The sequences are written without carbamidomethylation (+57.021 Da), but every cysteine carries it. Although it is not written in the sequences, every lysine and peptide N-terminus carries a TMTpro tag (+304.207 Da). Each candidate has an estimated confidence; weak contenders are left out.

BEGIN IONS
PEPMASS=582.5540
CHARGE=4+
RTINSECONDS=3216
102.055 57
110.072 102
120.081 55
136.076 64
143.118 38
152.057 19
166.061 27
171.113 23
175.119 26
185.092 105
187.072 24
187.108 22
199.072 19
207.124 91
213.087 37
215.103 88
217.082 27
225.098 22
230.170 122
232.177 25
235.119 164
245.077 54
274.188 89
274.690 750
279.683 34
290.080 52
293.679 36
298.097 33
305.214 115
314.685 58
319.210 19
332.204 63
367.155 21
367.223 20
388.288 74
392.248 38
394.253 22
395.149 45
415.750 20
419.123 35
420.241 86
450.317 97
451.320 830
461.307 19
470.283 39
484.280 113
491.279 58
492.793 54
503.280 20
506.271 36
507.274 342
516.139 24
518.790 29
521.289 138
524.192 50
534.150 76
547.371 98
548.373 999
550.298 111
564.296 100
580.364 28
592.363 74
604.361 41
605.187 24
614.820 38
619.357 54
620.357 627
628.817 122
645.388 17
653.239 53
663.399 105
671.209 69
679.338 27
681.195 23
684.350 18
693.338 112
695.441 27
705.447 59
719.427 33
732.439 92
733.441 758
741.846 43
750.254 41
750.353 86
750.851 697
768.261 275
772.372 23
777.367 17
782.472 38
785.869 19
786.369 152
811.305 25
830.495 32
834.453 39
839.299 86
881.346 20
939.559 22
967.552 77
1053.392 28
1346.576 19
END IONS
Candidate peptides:
* DTVVDEAGETSHSFPK	0.99
Monoisotopic mass: 2326.1938 Da
Mass error: -3.0 ppm
Cleavages seen: 9 of 15
Precursor neutral mass: 2326.187 Da
Peak labels: y2+ 548.373; y1+ 451.320; y2++ 274.690; b3+ 620.357; b2+ 521.289; tag ion 305.214; imm H 110.072; b1+ 420.241; a3+ 592.363; imm E 102.055; imm F 120.081; b5+ 834.453; a1+ 392.248; y4+ 782.472; b4+ 719.427; y3+ 695.441; b2-H2O+ 503.280

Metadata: The sample material stems from Arabidopsis thaliana. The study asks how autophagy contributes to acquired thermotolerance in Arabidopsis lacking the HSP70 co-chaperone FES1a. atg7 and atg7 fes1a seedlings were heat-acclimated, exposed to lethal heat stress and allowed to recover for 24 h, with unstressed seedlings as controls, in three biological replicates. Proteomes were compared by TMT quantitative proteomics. Experimental condition: material: seedlings; medium: MS solid medium. The digest was prepared with trypsin. Fragment spectra were generated by HCD and measured on Q Exactive HF.